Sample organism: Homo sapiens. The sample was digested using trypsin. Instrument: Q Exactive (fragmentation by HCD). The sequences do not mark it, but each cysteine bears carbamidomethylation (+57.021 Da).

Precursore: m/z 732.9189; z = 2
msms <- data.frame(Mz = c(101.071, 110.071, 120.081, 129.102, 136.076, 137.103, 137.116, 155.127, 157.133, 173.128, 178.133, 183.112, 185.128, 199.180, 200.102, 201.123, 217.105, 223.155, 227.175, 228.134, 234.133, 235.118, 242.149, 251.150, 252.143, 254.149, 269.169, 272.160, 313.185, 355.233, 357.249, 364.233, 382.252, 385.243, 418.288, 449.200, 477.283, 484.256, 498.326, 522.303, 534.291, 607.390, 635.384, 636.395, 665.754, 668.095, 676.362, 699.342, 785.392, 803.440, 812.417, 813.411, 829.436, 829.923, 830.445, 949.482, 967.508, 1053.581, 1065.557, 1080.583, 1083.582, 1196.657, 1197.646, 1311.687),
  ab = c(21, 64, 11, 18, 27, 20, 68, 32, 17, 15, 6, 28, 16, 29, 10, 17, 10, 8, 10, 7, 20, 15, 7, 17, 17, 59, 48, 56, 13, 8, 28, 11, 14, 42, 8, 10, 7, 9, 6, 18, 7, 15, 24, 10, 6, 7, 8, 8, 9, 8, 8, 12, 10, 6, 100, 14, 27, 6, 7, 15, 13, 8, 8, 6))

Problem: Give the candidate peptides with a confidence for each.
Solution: ISAILHPSTYLNK[Label:13C(6)15N(2)] - 99%

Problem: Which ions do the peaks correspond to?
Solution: 830.445 y7+, 137.116 y1-H2O+, 110.071 imm(H), 254.149 b3-H2O+, 272.160 b3+, 269.169 y2+, 385.243 b4+, 155.127 y1+, 199.180 internal IL-CO, 183.112 b2-H2O+, 357.249 a4+, 967.508 y8+, 136.076 imm(Y), 635.384 b6+, 201.123 b2+, 157.133 internal AI-CO, 251.150 internal LH, 252.143 y2-NH3+, 185.128 internal AI, 235.118 internal HP, 173.128 a2+, 1080.583 y9+, 607.390 a6+, 382.252 y3+, 1083.582 b10+, 813.411 y7-NH3+, 364.233 internal ILH, 449.200 internal PSTY, 227.175 internal IL, 484.256 y8++, 223.155 internal LH-CO, 1196.657 b11+, 228.134 internal LN, 1065.557 b10-H2O+, 498.326 b5+

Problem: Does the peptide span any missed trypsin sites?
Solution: Zero missed sites.

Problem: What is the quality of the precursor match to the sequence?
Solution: The calculated m/z is 732.9187, so the error is +0.3 ppm.